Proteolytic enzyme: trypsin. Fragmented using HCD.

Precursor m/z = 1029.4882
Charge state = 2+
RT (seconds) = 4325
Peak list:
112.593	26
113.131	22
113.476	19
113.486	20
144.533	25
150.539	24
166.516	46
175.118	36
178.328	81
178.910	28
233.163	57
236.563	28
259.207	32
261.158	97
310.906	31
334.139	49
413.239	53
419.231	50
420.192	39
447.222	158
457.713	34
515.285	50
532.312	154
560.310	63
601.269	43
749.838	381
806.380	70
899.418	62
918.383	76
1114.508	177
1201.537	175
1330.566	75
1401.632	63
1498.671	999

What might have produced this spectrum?
LFEGLPAESPVWMSHSDR, 0.99

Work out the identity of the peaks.
175.12 y1, 233.16 a2, 261.16 b2, 334.14 int(FEG), 419.23 a4, 447.22 b4, 532.31 a5, 560.31 b5, 601.27 y5, 749.84 y13^2, 806.38 y14^2, 899.42 y16^2, 918.38 y7, 1114.51 y9, 1201.54 y10, 1330.57 y11, 1401.63 y12, 1498.67 y13

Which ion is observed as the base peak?
m/z 1498.671 is identified as y13, representing the last 13 residues (PAESPVWMSHSDR), charge 1+.

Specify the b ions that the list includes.
b2, b4 and b5.

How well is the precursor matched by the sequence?
Expected m/z 1029.4911; deviation -2.8 ppm.

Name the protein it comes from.
GMP synthase [glutamine-hydrolyzing] (AAT19DRAFT_15756, A0A2T0A4T3, Rhodotorula toruloides), residues 152 to 169; number of other genes with the same peptide: 3.